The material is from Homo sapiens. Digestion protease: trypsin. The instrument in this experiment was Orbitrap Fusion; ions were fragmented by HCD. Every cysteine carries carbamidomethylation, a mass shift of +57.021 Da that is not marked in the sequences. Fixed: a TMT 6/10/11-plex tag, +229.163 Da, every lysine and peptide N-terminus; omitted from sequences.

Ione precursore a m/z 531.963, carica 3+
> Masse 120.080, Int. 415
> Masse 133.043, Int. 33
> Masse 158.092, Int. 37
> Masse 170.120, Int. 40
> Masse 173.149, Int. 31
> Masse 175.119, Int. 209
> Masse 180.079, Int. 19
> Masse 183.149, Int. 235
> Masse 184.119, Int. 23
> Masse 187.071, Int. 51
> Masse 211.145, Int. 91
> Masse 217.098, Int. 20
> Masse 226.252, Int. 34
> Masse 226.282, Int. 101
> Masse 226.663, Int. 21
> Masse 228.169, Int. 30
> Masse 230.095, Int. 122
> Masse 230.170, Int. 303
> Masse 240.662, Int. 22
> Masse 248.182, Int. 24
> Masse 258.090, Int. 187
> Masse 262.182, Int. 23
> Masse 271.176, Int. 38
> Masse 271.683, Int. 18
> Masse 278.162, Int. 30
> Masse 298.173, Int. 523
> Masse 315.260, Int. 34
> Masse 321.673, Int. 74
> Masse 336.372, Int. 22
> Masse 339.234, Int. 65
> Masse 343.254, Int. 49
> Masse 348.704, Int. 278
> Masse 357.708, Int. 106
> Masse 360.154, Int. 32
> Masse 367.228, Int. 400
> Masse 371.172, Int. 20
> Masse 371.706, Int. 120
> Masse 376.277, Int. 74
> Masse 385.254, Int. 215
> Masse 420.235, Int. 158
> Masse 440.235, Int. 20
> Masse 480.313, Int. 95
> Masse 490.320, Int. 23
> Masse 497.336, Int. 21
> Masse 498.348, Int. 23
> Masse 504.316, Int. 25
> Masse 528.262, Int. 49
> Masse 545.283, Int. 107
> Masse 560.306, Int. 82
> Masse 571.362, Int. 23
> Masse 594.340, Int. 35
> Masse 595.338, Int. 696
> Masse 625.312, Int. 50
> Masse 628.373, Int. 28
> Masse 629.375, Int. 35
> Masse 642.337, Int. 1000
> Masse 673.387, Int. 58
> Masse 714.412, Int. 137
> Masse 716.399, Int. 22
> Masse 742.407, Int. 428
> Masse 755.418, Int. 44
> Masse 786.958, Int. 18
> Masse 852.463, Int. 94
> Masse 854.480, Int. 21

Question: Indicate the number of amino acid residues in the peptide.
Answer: The peptide is 11 residues long.

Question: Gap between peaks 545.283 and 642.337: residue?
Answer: The two peaks differ by 97.054; this matches proline (P), residue mass 97.053.

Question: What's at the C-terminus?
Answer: R, arginine.

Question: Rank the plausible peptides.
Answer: HIDFPIPCPLR 0.99

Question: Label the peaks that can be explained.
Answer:
120.080: imm. F
133.043: imm. C(cam)
158.092: y1-NH3
175.119: y1
183.149: internal-PI-CO
184.119: b1^2+
211.145: internal-PI
230.095: internal-PC-CO
230.170: intact tag
240.662: b2^2+
258.090: internal-PC
271.176: y2-NH3
298.173: b3^2+
321.673: y5^2+
339.234: a1
360.154: internal-DFP
367.228: b1
371.172: internal-IPC
371.706: b4^2+
385.254: y3
420.235: b5^2+
480.313: b2
528.262: y4-NH3
545.283: y4
595.338: b3
625.312: y5-NH3
642.337: y5
714.412: a4
742.407: b4
755.418: y6
852.463: y7

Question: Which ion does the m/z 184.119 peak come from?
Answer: m/z: 184.119 | Ion: b1^2+ | Description: the first residue (H), charge 2+

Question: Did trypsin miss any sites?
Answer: Zero.

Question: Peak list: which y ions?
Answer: y1, y3, y4, y5, y6 and y7.